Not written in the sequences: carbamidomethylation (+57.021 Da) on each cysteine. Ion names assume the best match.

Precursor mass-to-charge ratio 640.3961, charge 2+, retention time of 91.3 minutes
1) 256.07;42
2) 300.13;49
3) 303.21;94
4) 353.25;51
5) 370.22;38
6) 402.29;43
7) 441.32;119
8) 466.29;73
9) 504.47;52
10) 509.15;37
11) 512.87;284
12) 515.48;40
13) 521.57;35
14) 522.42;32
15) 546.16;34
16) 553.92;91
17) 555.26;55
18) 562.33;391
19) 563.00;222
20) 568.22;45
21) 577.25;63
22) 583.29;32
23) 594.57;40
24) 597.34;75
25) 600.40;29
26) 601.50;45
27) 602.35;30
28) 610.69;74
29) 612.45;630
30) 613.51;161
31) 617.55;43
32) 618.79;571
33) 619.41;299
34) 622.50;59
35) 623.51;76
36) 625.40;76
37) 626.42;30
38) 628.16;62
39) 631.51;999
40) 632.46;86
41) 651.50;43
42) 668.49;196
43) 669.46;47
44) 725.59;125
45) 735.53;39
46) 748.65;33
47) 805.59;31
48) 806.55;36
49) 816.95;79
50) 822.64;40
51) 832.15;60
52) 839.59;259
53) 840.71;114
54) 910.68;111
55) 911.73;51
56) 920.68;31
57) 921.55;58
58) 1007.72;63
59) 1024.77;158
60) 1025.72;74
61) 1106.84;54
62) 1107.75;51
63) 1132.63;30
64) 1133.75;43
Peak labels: 631.51 precursor-H2O++, 612.45 y5, 562.33 y10++, 512.87 y9++, 839.59 y7, 668.49 b6, 613.51 y5 iso1, 1024.77 y9, 725.59 y6, 441.32 b4, 840.71 y7 iso1, 910.68 y8, 303.21 y2, 1025.72 y9 iso1, 1007.72 y9-NH3, 555.26 b5, 353.25 b3-NH3, 911.73 y8 iso1, 669.46 b6 iso1, 651.50 b6-NH3, 1133.75 b10, 402.29 y3, 515.48 y4, 822.64 y7-NH3, 370.22 b3
Proposed sequence: [Carbamyl]-IVNANLPIVRK
Est. probability: 85%
Not ruled out: anything else (15%)
Elemental formula: C57H102N18O15
Bond coverage: 10 of 10
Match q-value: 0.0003
Protein: Threonine--tRNA ligase 1 (thrS, P18255)
Observed mass: 1278.778 Da

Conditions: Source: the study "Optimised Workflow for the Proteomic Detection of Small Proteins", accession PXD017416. The sample was taken from Bacillus subtilis subsp. subtilis str. 168. The sample: strain: 168 trp+; material: cells; extract: Lys-C digest; method: LTQ Orbitrap Elite, CID. The fragmentation method was CID. The fragment scans are low resolution (about ±0.5 m/z).